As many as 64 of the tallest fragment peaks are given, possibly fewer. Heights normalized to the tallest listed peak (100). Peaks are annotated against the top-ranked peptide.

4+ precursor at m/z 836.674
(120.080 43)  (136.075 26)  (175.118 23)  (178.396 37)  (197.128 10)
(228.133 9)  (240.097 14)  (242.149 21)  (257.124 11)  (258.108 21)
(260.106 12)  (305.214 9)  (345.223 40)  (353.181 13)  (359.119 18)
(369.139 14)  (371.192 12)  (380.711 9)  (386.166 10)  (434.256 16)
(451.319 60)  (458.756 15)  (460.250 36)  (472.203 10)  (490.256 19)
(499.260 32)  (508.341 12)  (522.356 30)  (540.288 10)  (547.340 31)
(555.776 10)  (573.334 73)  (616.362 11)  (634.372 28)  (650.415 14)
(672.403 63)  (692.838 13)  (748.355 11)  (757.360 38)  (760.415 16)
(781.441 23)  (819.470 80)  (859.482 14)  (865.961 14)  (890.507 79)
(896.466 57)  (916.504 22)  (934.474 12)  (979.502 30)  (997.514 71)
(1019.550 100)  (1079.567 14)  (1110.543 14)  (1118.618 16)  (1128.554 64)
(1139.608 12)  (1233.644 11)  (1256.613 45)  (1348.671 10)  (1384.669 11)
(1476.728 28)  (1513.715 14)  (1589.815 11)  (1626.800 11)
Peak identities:
175.118,y1+
345.223,y3+
460.250,y4+
573.334,y5+
672.403,y6+
819.470,y7+
890.507,y8+
1019.550,y9+
1118.618,y10+
1233.644,y11+
1348.671,y12+
1476.728,y14+
1589.815,y15+
434.256,b1+
547.340,b2+
634.372,b3+
781.441,b4+
896.466,b5+
997.514,b6+
1128.554,b7+
1256.613,b8+
1384.669,b9+
1513.715,b10+
1626.800,b11+
616.362,b3-H2O+
979.502,b6-H2O+
1110.543,b7-H2O+
240.097,internal QE-H2O
242.149,internal LQ
257.124,internal QQ
258.108,internal QE
260.106,internal MQ
353.181,internal QEL-H2O
359.119,internal GADD
371.192,internal QEL
386.166,internal QQE
120.080,F immonium
305.214,intact tag
Possible peptides:
1. [TMTpro]-EISFDTMQQELQIGADDVEAFVIDAVR, probability 99%
PTMs: a TMTpro tag on the N-terminus
Formula: C140[13C]7H232N34[15N]2O50S
Monoisotopic mass: 3342.6614 Da
Explained intensity: 71%
Bond coverage: 24 of 26
From protein: Eukaryotic translation initiation factor 3 subunit M (EIF3M, Q7L2H7)
Protein's organism: Homo sapiens
Measured neutral mass: 3342.667 Da

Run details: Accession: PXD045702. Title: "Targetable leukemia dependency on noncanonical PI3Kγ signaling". The analysed material came from Homo sapiens. The sample: extract: phosphopeptide enrichment (Fe-NTA). The peptides result from digestion with trypsin. Mass spectrometer: Orbitrap Fusion Lumos. Fragmentation method: HCD.